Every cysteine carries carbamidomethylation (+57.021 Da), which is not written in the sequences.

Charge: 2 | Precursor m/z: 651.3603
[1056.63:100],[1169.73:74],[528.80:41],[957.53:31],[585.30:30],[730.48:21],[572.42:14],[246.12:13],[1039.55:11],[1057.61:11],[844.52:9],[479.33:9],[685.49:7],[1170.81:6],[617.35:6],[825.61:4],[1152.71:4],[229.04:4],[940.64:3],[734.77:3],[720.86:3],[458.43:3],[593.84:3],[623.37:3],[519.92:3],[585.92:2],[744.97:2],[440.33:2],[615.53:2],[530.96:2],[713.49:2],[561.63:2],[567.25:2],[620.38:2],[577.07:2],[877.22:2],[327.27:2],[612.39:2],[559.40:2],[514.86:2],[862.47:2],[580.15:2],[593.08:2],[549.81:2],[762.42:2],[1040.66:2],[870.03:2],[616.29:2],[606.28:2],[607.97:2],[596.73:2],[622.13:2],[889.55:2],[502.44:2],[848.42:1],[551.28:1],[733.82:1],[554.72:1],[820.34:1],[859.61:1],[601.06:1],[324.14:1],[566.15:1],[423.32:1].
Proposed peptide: LPENYLNLVLN - near certain
Modified residues: none; Molecular formula: C60H96N14O18; Error: +2.6 ppm; Explained intensity: 65%; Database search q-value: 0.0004; Cleavage: one end was not made by the enzyme
Annotation:
| m/z | ion |
|---|---|
| 246.12 | y2+ +LN |
| 458.43 | y4+ +LV |
| 572.42 | y5+ +N |
| 685.49 | y6+ +L |
| 617.35 | b5+ |
| 730.48 | b6+ +L |
| 844.52 | b7+ +N |
| 957.53 | b8+ +L |
| 1056.63 | b9+ +V |
| 1169.73 | b10+ +L |
| 327.27 | y3-H2O+ |
| 440.33 | y4-H2O+ |
| 713.49 | b6-NH3+ |
| 940.64 | b8-NH3+ |
| 1039.55 | b9-NH3+ |
| 1152.71 | b10-NH3+ |
| 1040.66 | b9-NH3+ 13C |
| 1057.61 | b9+ 13C |

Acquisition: The study's record names Mesomycoplasma hyopneumoniae 232 and Mycoplasma feriruminatoris. The sample: strain: 232; material: cells; medium: Hayflick medium without glucose with 0.5% sodium pyruvate; time: 48 h growth. Proteins were proteolysed with trypsin. Instrument: LTQ Orbitrap Velos; fragmentation: CID. Fragment masses are of low resolution, good to about 0.5 m/z.